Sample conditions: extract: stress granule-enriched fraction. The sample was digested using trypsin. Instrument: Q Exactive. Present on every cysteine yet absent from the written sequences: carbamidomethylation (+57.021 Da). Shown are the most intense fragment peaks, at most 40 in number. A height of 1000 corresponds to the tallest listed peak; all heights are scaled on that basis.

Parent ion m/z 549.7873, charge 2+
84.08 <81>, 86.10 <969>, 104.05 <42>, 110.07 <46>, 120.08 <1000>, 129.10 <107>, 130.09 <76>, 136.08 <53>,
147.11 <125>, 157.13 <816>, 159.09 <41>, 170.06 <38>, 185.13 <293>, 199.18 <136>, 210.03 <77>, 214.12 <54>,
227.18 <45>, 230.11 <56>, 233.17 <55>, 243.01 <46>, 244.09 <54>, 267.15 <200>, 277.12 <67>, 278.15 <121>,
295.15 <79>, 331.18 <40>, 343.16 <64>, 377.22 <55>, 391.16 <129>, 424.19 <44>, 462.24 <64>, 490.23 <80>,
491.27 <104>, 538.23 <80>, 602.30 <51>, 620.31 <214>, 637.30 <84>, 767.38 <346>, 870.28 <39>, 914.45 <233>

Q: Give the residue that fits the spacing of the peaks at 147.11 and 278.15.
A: For a gap of 131.04, the match is methionine (M), with residue mass 131.04.

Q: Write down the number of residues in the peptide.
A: 9 amino acid residues.

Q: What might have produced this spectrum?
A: ALFFENVMK, probability 99%

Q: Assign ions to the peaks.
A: imm K-NH3 (84.08) | imm L/I (86.10) | imm M (104.05) | imm F (120.08) | y1-H2O (129.10) | y1-NH3 (130.09) | y1 (147.11) | a2 (157.13) | b2 (185.13) | int. NV (214.12) | int. EN (244.09) | int. FF-CO (267.15) | int. FE (277.12) | y2 (278.15) | int. FF (295.15) | int. ENV (343.16) | y3 (377.22) | int. FEN (391.16) | int. FFE (424.19) | int. FENV (490.23) | y4 (491.27) | int. FFEN (538.23) | y5-H2O (602.30) | y5 (620.31) | y6 (767.38) | y7 (914.45)